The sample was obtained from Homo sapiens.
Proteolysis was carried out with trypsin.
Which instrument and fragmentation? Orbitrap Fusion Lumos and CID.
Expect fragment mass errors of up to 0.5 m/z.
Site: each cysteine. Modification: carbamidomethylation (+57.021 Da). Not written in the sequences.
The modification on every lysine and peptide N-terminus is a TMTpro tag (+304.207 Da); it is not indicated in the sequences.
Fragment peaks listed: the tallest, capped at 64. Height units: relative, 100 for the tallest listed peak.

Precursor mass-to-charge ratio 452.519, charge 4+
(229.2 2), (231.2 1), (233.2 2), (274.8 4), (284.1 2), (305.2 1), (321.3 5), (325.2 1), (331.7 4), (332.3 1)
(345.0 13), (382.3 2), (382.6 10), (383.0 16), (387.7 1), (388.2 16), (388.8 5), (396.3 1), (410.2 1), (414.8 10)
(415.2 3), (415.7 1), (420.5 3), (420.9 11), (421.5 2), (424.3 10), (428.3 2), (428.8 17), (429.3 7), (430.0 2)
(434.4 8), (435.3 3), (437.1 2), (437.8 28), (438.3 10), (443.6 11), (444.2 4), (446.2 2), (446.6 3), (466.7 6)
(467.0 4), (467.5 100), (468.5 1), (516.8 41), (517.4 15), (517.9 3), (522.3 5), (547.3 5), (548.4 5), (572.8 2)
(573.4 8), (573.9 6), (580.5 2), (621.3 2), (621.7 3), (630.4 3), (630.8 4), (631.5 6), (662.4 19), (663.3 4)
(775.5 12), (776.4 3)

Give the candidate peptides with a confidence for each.
EIDLVNRDPK, almost certain, 99%

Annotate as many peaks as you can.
[(548.4, "y2"), (467.5, "y5 2+"), (516.8, "y6 2+"), (345.0, "y6 3+"), (547.3, "b2"), (662.4, "b3"), (775.5, "b4"), (437.8, "b5 2+"), (630.4, "b8 2+"), (428.8, "b5-H2O 2+"), (776.4, "b4 isotope")]